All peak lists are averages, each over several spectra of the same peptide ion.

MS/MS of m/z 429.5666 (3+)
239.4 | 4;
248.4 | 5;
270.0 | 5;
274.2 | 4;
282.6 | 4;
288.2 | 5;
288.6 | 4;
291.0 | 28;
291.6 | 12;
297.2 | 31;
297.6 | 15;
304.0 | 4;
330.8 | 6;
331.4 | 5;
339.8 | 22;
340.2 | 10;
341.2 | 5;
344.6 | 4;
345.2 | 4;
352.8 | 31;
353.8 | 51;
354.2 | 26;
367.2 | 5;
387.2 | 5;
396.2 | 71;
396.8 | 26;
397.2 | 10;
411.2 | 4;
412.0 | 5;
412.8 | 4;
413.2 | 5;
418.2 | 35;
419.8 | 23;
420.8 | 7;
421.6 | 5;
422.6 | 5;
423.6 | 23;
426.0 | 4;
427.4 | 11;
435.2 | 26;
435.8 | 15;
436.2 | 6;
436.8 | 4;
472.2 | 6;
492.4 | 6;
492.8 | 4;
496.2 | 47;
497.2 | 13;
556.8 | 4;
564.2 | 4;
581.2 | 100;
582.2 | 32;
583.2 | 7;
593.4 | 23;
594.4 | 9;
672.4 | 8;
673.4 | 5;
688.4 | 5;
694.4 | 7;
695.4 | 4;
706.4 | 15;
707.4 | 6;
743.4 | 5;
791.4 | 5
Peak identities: 418.2 [y3 +NER]; 581.2 [y4 +Y]; 694.4 [y5 +L]; 791.4 [y6 +P]; 396.2 [y6^2]; 367.2 [b3 +RLP]; 496.2 [b4 +E]; 593.4 [b5 +P]; 297.2 [b5^2]; 706.4 [b6 +L]; 353.8 [b6^2]; 435.2 [b7^2 +Y]; 564.2 [y4-17]; 688.4 [b6-18]; 423.6 [parent-18^3]; 497.2 [b4 13C]; 582.2 [y4 13C]; 594.4 [b5 13C]; 695.4 [y5 13C]; 707.4 [b6 13C]
Potential peptides: {"RLPEPLYNER": "near certain"}
Share of listed intensity explained: 57%
Residues the ladder does not order: R1-P3, N8-R10

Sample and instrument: Species: Danio rerio. The data were collected using CID fragmentation. The fragment scans are low resolution (about ±0.5 m/z).